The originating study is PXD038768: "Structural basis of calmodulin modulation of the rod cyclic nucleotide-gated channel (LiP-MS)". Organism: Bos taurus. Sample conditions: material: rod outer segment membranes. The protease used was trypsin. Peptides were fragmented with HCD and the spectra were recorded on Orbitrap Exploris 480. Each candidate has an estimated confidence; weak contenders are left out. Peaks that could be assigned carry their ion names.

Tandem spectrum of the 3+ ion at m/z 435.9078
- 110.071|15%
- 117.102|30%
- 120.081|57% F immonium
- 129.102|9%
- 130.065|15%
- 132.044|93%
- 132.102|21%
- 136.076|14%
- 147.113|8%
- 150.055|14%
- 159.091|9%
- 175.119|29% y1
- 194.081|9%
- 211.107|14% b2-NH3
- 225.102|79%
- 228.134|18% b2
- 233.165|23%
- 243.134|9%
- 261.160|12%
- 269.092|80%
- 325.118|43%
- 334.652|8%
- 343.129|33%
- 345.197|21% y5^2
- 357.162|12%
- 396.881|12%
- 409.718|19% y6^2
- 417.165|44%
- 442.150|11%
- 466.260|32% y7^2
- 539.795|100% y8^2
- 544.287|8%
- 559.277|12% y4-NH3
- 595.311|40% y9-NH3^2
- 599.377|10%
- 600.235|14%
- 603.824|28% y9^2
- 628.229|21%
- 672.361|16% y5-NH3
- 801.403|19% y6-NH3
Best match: VQFLELNMRR
Reliability: 99%
Mods: none | Bond coverage: 6 of 9 | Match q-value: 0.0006 | Observed mass: 1304.702 Da | Order not fixed by the main ion series: L6-R9